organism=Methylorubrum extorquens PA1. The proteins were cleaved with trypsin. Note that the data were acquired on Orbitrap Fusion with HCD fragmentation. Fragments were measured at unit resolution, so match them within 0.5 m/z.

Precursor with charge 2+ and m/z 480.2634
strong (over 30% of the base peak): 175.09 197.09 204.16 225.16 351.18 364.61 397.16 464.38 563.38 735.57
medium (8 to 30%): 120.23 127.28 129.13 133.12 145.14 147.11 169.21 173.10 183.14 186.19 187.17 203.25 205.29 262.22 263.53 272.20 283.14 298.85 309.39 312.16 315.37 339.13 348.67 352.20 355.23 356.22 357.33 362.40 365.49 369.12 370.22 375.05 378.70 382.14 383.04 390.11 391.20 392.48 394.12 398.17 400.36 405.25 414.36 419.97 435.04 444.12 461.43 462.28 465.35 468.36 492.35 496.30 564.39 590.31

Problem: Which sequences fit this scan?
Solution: [Gln->pyro-Glu]-QIGDVLFGK
Confidence: confident, 99%

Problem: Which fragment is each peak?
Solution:
120.23 → immonium F
129.13 → y1-H2O
147.11 → y1
186.19 → y2-H2O
197.09 → a2
204.16 → y2
225.16 → b2
351.18 → y3
352.20 → y3 iso1
397.16 → b4
398.17 → b4 iso1
464.38 → y4
465.35 → y4 iso1
496.30 → b5
563.38 → y5
564.39 → y5 iso1
735.57 → y7

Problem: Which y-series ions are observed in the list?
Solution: y1, y2, y3, y4, y5 and y7.

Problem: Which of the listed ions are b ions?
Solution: b2, b4 and b5.